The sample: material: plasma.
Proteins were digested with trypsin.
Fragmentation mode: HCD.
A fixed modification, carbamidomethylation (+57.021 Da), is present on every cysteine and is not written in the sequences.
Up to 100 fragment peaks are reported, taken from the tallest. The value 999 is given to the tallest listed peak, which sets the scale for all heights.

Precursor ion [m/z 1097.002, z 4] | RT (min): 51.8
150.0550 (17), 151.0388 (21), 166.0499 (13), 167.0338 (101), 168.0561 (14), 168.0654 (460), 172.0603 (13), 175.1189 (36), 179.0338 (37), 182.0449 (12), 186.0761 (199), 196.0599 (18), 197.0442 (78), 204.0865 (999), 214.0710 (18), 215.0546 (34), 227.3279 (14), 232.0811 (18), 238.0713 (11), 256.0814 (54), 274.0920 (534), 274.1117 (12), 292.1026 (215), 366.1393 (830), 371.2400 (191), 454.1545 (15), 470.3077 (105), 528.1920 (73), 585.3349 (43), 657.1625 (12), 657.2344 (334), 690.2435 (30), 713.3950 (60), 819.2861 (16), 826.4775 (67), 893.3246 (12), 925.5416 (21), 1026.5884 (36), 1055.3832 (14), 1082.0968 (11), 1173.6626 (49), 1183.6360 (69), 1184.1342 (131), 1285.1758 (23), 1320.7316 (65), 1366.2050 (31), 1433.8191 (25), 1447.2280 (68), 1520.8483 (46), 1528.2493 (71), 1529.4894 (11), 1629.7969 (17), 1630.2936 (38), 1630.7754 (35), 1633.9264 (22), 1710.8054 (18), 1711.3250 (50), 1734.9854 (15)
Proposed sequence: VSNQTLSLFFTVLQDVPVR with an N-glycan of about 2222 Da, composition not settled - 90%
Peaks accounted for: y1 = 175.12, y3 = 371.24, y4 = 470.31, y5 = 585.33, y6 = 713.40, y7 = 826.48, y8 = 925.54, y9 = 1026.59, y10 = 1173.66, y11 = 1320.73, y12 = 1433.82, y13 = 1520.85, y14 = 1633.93, y15 = 1734.99, HexNAc-2H2O = 168.07, HexNAc-H2O = 186.08, HexNAc = 204.09, NeuAc-H2O = 274.09, NeuAc = 292.10, HexHexNAc = 366.14, Hex2HexNAc = 528.19, HexHexNAcNeuAc = 657.23, Y0²⁺ = 1082.10, Y1²⁺ = 1183.64, Y2²⁺ = 1285.18, Y3²⁺ = 1366.21, Y4²⁺ = 1447.23, Y5²⁺ = 1528.25, Y1²⁺ iso1 = 1184.13